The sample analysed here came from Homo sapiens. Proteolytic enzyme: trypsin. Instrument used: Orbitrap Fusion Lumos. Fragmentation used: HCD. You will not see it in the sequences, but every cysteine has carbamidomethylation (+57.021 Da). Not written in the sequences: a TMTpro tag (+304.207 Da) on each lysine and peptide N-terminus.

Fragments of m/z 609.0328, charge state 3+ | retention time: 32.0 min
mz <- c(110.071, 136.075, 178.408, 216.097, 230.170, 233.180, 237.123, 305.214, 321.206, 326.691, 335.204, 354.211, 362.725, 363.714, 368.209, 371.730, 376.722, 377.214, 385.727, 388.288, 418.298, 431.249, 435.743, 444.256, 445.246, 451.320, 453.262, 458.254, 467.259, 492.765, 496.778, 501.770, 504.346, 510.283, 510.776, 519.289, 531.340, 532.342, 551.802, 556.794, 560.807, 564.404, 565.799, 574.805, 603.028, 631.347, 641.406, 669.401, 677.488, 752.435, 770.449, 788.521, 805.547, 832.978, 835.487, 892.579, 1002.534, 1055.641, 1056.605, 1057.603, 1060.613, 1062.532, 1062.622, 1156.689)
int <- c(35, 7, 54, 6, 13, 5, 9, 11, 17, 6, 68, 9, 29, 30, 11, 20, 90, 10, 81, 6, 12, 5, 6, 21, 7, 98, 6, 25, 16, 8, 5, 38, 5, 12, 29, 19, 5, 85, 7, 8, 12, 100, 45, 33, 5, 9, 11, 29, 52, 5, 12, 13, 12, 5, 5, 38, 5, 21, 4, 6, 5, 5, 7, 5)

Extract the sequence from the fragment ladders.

Precursor m/z 609.0328 at 3+ works out to 1824.077 Da neutral mass.

y-ion series, C-terminus onward, starting at 19.018 (water plus a proton):
y1 451.320: +432.302 = K(+304.21)
y2 564.404: +113.084 = L/I
y3 677.488: +113.084 = L/I
y4 805.547: +128.059 = Q
y5 892.579: +87.032 = S
y6 1055.641: +163.062 = Y
y7 1156.689: +101.048 = T
The last y ion falls 668.39 short of MH+, which corresponds to residues not identified by this step

Series: b; read from: N-terminus; start: a proton (1.007):
b1 418.298: +417.291 = L/I with the terminal +304.21
b2 532.342: +114.044 = N
b3 669.401: +137.059 = H
b4 770.449: +101.048 = T

Matched peptide: LNHTYSQLLK. Calculated mass: 1824.075 Da. Note that the steps do not separate L from I.

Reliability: 99%
Peaks accounted for: 451.320 = y1 | 564.404 = y2 | 677.488 = y3 | 805.547 = y4 | 892.579 = y5 | 1055.641 = y6 | 1156.689 = y7 | 418.298 = b1 | 532.342 = b2 | 669.401 = b3 | 335.204 = b3++ | 770.449 = b4 | 385.727 = b4++ | 467.259 = b5++ | 510.776 = b6++ | 574.805 = b7++ | 631.347 = b8++ | 788.521 = y4-NH3 | 326.691 = b3-NH3++ | 752.435 = b4-H2O | 376.722 = b4-H2O++ | 377.214 = b4-NH3++ | 458.254 = b5-H2O++ | 1002.534 = b6-H2O | 501.770 = b6-H2O++ | 565.799 = b7-H2O++ | 504.346 = a2 | 641.406 = a3 | 603.028 = prec-H2O+++ | 216.097 = internal-SQ | 110.071 = immonium H | 136.075 = immonium Y | 305.214 = cleaved tag